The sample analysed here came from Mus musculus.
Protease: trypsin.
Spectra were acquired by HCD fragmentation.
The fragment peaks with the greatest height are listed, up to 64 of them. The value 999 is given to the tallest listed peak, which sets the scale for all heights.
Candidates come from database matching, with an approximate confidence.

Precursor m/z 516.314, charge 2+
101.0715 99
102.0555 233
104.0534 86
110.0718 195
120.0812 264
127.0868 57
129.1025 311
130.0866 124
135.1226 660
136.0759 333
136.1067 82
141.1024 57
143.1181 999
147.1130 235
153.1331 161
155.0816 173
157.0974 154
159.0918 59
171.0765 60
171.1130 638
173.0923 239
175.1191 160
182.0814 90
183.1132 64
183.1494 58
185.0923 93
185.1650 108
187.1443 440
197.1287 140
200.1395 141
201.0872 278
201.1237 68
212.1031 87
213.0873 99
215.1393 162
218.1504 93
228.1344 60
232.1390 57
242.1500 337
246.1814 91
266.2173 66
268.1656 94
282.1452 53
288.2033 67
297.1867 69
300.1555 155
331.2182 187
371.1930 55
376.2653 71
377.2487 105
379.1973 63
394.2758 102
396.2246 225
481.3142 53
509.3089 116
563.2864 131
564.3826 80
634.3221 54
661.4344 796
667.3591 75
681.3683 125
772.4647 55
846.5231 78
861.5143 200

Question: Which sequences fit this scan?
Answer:
- AVAEPGIQLK(+6) (confident)

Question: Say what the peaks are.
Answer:
101.0715: imm. Q
102.0555: imm. E
135.1226: y1-H2O+
136.1067: y1-NH3+
143.1181: a2+
153.1331: y1+
171.1130: b2+
242.1500: b3+
266.2173: y2+
268.1656: internal-PGI
282.1452: internal-VAE-H2O
300.1555: internal-VAE
331.2182: y6++
371.1930: b4+
376.2653: y3-H2O+
377.2487: y3-NH3+
394.2758: y3+
396.2246: internal-PGIQ
509.3089: internal-PGIQL
564.3826: y5+
661.4344: y6+
772.4647: y7-H2O+
861.5143: y8+